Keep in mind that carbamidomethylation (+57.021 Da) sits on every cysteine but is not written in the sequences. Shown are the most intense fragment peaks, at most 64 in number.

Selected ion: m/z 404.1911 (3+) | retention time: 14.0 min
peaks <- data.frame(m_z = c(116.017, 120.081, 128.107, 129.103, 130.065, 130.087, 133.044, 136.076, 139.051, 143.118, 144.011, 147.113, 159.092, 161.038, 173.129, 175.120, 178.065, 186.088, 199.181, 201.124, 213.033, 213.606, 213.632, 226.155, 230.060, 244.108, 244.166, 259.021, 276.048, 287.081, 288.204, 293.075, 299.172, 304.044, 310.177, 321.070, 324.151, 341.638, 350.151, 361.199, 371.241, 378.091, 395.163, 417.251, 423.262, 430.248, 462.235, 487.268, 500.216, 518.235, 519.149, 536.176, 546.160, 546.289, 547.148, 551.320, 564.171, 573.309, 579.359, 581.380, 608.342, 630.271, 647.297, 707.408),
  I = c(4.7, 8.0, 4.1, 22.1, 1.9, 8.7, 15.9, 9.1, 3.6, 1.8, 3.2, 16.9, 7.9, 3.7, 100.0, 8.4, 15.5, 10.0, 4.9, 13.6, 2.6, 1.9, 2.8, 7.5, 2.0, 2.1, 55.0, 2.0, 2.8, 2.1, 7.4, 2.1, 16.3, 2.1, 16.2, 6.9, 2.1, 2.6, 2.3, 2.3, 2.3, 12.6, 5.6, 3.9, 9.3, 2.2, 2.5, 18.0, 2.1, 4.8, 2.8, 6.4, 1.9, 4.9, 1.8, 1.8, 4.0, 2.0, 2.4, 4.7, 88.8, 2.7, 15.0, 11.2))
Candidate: EDKYEEEIR
Estimated probability: 90%
Molecular formula: C51H79N13O21
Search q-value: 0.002
Species: Danio rerio
Measured neutral mass: 1209.551 Da
What each peak is: 136.076 Y immonium | 175.120 y1 | 288.204 y2 | 417.251 y3 | 518.235 b4-H2O | 546.289 y4

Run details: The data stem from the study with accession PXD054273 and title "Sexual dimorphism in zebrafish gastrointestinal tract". Derived from Danio rerio. Sample conditions: material: gastrointestinal tract. The peptides come from proteins digested with trypsin. Spectra were recorded on Q Exactive HF using HCD fragmentation.